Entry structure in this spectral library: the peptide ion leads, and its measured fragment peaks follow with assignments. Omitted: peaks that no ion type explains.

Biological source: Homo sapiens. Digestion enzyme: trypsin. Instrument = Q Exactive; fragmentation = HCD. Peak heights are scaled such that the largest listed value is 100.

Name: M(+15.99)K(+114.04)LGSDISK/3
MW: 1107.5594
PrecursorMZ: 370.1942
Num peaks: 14
109.06 17 y2-NH3(2+)
129.10 62 y1-H2O
130.09 31 y1-NH3
147.11 40 y1
216.13 17 y2-H2O
234.15 100 y2
252.14 8 b3(2+)
260.09 10 GSD internal
347.23 36 y3
390.18 12 b2
462.26 19 y4
549.29 14 y5
606.31 45 y6
719.40 13 y7
Conf.: confident

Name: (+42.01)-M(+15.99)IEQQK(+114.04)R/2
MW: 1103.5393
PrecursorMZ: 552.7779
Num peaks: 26
101.07 4 Imm-Q
162.06 7 a1
175.12 15 y1
190.05 100 b1
215.14 8 IE-CO internal
239.14 2 b2-CH4SO
243.13 11 IE internal
275.14 5 a2
303.14 10 b2
328.68 2 y4-NH3(2+)
368.18 4 b3-CH4SO
371.19 2 IEQ internal
392.71 3 y5-H2O(2+)
417.26 7 y2
432.18 2 b3
458.26 5 y6(2+)
520.78 9 p-CH4SO(2+)
545.32 14 y3
655.37 3 y4-H2O
656.35 6 y4-NH3
673.38 30 y4
784.41 5 y5-H2O
785.40 4 y5-NH3
802.42 33 y5
898.48 2 y6-NH3
915.50 25 y6
Conf.: confident

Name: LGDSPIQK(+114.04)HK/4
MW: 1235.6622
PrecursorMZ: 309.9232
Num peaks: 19
101.07 28 Imm-Q
110.07 100 Imm-H
129.10 92 y1-H2O
130.09 54 y1-NH3
147.11 78 y1
171.11 41 b2
260.09 25 GDS internal
266.16 39 y2-H2O
284.17 46 y2
286.14 29 b3
288.84 20 y6(3+)
319.17 56 y4-NH3(2+)
355.16 21 b4-H2O
373.17 42 b4
384.23 37 y5(2+)
432.76 38 y6(2+)
526.31 36 y3
637.34 20 y4-NH3
654.37 24 y4
Conf.: confident

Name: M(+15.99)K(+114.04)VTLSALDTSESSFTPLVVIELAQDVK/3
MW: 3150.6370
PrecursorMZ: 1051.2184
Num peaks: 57
101.07 8 Imm-Q
102.06 10 Imm-E
120.08 56 Imm-F
129.10 19 y1-H2O
130.09 18 y1-NH3
147.11 35 y1
171.08 11 TS-H2O internal
183.15 41 PL-CO internal
187.14 16 TL-CO internal
189.09 11 TS internal
197.13 9 TL-H2O internal
199.07 17 DT-H2O internal
201.12 13 VT internal
211.14 53 PL internal
215.14 15 TL internal
217.08 32 DT internal
229.12 13 LD internal
243.13 10 IE internal
246.18 30 y2
249.12 14 FT internal
286.10 15 DTS-H2O internal
300.16 9 ALD internal
304.11 10 DTS internal
310.21 48 PLV internal
312.19 11 TPL internal
330.17 10 LDT internal
361.21 17 y3
387.19 11 SALD internal
390.18 22 b2
409.28 26 PLVV internal
411.26 10 TPLV internal
489.25 30 b3
545.29 27 b9(2+)
560.31 40 y5
586.81 11 b10-H2O(2+)
590.30 13 b4
595.81 22 b10(2+)
630.32 17 b11-H2O(2+)
639.38 9 b5-CH4SO
651.41 12 PLVVIE internal
662.40 15 y12(2+)
673.39 32 y6
694.84 13 b12-H2O(2+)
703.38 25 b5
790.42 15 b6
802.43 39 y7
861.45 27 b7
915.52 53 y8
974.53 27 b8
1014.59 63 y9
1089.56 15 b9
1113.65 34 y10
1190.61 11 b10
1226.74 9 y11
1323.79 100 y12
1424.84 30 y13
1571.92 10 y14
Conf.: confident

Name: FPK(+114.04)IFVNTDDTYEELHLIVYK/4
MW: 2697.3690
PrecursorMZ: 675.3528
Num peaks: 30
102.06 6 Imm-E
110.07 40 Imm-H
120.08 100 Imm-F
129.10 27 y1-H2O
130.09 21 y1-NH3
136.08 51 Imm-Y
147.11 29 y1
189.09 6 TD-CO internal
214.12 5 VN internal
216.10 14 NT internal
217.08 10 TD internal
217.13 11 a2
251.15 7 LH internal
310.18 30 y2
314.10 6 TDD-H2O internal
332.11 7 TDD internal
364.24 5 LHL internal
409.25 16 y3
453.28 6 PK(+114.04)I internal
487.27 13 b3
522.33 6 y4
600.35 17 b4
635.42 8 y5
653.86 7 y10(2+)
747.42 19 b5
772.48 9 y6
846.49 10 b6
885.56 5 y7
1014.60 7 y8
1143.65 6 y9
Conf.: confident